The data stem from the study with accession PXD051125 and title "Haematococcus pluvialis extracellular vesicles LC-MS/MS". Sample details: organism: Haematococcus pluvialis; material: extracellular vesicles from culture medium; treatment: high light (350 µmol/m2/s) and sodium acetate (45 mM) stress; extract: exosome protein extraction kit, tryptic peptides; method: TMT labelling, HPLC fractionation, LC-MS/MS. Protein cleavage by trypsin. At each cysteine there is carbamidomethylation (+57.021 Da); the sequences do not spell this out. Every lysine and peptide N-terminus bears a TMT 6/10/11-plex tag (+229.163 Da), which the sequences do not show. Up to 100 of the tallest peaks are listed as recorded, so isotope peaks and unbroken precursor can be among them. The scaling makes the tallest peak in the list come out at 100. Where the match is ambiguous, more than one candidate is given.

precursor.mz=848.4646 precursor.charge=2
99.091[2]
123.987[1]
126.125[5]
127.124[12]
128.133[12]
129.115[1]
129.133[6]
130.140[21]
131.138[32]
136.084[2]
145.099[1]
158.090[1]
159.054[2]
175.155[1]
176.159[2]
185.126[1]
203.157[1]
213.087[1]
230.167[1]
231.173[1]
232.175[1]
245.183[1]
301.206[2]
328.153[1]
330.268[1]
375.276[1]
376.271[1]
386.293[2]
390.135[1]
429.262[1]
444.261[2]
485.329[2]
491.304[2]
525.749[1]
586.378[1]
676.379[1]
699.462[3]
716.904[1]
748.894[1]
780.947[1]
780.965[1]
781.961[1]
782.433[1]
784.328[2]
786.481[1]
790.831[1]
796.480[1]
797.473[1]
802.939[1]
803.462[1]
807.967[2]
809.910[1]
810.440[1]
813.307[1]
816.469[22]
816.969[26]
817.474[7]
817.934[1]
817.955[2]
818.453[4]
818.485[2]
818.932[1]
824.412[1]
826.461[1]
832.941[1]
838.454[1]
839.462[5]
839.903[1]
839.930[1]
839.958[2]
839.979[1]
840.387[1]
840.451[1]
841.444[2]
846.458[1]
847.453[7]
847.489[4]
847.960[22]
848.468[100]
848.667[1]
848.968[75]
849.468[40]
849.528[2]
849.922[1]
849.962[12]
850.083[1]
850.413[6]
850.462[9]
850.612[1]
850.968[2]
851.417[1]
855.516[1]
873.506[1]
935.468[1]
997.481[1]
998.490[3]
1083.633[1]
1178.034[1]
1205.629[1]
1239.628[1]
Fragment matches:
126.125  tag reporter
127.124  tag reporter
128.133  tag reporter
129.133  tag reporter
130.140  tag reporter
131.138  tag reporter
301.206  b_1
376.271  y_1
386.293  a_2
485.329  b_3
491.304  y_2
586.378  b_4
676.379  y_4
699.462  b_5
786.481  b_6
816.469  precursor-CH4SO++
816.969  precursor-CH4SO++ 13C
817.474  precursor-CH4SO++ 13C2
839.462  precursor-H2O++
839.958  precursor-H2O++ 13C
848.468  precursor++
848.968  precursor++ 13C
849.468  precursor++ 13C2
855.516  b_7-H2O
873.506  b_7
997.481  y_7
1205.629  b_10
Suggested sequence: ALATLSSM(+15.99)NADK (prob. 0.90)
Mods: oxidation on M8
Share of listed intensity explained: 73%
Observed mass: 1694.915 Da
Residues whose order the peaks leave open: L2-A3, N9-A10